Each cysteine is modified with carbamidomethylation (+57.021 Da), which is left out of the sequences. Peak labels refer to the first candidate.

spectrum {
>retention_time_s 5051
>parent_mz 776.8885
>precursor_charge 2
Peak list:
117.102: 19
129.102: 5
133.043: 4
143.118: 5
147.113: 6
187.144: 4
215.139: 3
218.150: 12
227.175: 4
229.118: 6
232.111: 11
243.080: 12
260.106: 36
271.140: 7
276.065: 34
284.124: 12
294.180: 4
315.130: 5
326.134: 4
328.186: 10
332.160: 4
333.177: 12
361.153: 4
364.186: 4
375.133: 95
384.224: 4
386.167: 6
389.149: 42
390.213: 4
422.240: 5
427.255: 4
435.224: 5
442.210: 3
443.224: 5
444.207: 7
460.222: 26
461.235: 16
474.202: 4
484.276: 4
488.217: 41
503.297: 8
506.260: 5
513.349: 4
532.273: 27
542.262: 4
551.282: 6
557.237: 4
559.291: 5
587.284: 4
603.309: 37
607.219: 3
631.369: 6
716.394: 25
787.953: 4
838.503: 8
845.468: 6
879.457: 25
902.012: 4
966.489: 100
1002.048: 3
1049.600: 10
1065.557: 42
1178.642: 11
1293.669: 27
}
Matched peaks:
y1: 147.113
y2: 218.150
y3: 333.177
y4: 461.235
y5: 532.273
y6: 603.309
y7: 716.394
y8: 879.457
y9: 966.489
y10: 1065.557
y11: 1178.642
y12: 1293.669
b2: 260.106
b3: 375.133
b4: 488.217
b5: 587.284
y1-H2O: 129.102
y4-H2O: 443.224
y4-NH3: 444.207
a2: 232.111
a4: 460.222
a5: 559.291
internal DL: 229.118
internal AAQ: 271.140
internal CD: 276.065
internal AQD: 315.130
internal DLV: 328.186
internal SYI: 364.186
internal IAAQ: 384.224
internal AAQD: 386.167
internal CDL: 389.149
internal SYIA: 435.224
imm. C(cam): 133.043
Best match: VCDLVSYIAAQDAK
Conf.: 99%
Modified residues: only the fixed ones
Precursor error: +1.4 ppm
Bond coverage: 12 of 13
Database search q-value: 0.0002
Observed mass: 1551.762 Da

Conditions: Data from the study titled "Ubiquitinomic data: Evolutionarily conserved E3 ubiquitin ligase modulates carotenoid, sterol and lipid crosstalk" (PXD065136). The material is from Phaffia rhodozyma. Recorded for this sample: strain: CBS 6938; genotype: wild type; material: cells; time: 12 h culture; extract: K-ε-GG ubiquitin remnant peptide enrichment. The protein sample was treated with trypsin for digestion. Which instrument and fragmentation? Q Exactive HF-X and HCD.